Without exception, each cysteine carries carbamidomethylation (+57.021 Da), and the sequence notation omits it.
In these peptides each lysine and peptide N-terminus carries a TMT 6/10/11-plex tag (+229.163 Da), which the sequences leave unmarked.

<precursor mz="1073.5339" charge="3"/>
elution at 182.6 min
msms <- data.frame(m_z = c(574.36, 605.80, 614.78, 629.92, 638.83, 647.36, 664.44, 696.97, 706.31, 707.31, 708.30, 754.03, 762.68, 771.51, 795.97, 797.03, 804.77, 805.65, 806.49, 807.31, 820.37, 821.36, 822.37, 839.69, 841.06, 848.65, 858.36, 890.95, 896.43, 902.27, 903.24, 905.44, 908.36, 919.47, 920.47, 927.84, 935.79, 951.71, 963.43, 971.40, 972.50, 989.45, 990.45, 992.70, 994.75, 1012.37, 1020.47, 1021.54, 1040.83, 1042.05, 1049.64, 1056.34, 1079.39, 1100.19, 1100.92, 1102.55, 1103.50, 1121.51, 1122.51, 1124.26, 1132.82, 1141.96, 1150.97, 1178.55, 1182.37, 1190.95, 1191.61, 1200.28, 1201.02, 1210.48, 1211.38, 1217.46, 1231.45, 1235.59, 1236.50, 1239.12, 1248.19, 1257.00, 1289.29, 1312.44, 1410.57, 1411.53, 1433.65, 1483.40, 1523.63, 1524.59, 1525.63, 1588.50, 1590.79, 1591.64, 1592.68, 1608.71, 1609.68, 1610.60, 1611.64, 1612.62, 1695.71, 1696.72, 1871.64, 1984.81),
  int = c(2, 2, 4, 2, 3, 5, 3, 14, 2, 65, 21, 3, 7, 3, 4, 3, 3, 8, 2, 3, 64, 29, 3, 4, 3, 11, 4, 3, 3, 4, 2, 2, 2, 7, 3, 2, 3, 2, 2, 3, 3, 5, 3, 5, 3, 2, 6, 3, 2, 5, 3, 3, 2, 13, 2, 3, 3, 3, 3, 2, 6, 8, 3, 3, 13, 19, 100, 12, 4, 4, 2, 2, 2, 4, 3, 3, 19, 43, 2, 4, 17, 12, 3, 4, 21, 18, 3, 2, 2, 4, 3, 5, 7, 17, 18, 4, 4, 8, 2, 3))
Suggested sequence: SDNFNTGNMTVLSPYLNTTVLPSSSSSR (probable, 90%)
Modifications: only the fixed ones
Chemical formula: C134[13C]4H221N36[15N]O49S
Precursor mass error: +1.1 ppm
Explained intensity: 56%
Cleavages seen: 13 of 27
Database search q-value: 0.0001
From protein: Adenomatous polyposis coli protein (APC, P25054)
Location: 811-838
Order taken from the database: S1-N5, G7-N8, T10-V11, P14-L16, P22-R28
Matched peaks: {"y7": 707.31, "y8": 820.37, "b21++": 1257.00, "y8 isotope": 821.36, "y7 isotope": 708.30, "b12": 1523.63, "b20-H2O++": 1190.95, "b12 isotope": 1524.59, "b13 isotope": 1611.64, "b13": 1610.60, "b11": 1410.57, "b18++": 1100.19, "b11 isotope": 1411.53, "b20++": 1200.28, "y16++": 848.65, "y9": 919.47, "y15 isotope": 1609.68, "y10": 1020.47, "y15": 1608.71, "y16": 1695.71, "y12": 1235.59, "b9": 1210.48, "y12 isotope": 1236.50, "y11-H2O": 1103.50, "y15++": 804.77, "b5": 807.31, "y9 isotope": 920.47, "y11": 1121.51, "b17++": 1049.64, "y10 isotope": 1021.54, "y15-H2O": 1590.79, "b6": 908.36, "b9 isotope": 1211.38, "b8": 1079.39}

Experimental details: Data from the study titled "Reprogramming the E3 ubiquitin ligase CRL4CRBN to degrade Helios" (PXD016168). The biological material was derived from Homo sapiens. Experimental condition: run type: fraction series; strain: Jurkat; material: cells; health: T-cell acute lymphoblastic leukemia cell line; time: 4 hours; tmt channels: vehicle (DMSO) x3, ALV1 1 µM, ALV2 1 µM; fraction: 6. Digestion: trypsin. The instrument in this experiment was Orbitrap Fusion Lumos; ions were fragmented by CID. MS2 resolution: low (0.5 m/z tolerance).